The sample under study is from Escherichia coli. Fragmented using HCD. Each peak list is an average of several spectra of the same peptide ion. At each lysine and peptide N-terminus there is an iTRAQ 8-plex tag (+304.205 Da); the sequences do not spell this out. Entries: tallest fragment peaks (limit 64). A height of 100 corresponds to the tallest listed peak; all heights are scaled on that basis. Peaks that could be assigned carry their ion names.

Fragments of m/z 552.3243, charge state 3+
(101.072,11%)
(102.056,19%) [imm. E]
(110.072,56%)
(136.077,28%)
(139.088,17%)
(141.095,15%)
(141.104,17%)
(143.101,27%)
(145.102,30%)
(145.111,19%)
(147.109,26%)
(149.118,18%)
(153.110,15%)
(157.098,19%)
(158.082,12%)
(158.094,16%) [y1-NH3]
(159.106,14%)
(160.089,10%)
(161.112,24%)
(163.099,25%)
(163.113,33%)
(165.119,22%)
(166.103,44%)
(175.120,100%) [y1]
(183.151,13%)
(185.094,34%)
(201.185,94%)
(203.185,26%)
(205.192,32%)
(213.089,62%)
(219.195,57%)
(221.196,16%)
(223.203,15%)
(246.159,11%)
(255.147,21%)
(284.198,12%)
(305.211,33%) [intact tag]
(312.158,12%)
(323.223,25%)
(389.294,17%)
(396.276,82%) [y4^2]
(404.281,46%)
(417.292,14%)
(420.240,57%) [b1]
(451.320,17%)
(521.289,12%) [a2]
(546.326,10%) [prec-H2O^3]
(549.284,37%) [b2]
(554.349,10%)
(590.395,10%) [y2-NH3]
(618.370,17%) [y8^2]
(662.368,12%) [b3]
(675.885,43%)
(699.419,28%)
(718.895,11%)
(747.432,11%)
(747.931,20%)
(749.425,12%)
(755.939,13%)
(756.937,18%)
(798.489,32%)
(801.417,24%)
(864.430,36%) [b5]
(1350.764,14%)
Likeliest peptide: DELSDALKR (firm)
Chemical formula: C57[13C]14H123N19[15N]2O23 | Monoisotopic mass: 1653.9511 Da | Bonds covered: 5 of 8 | Order not shown by the fragments: S4-D5, A6-K8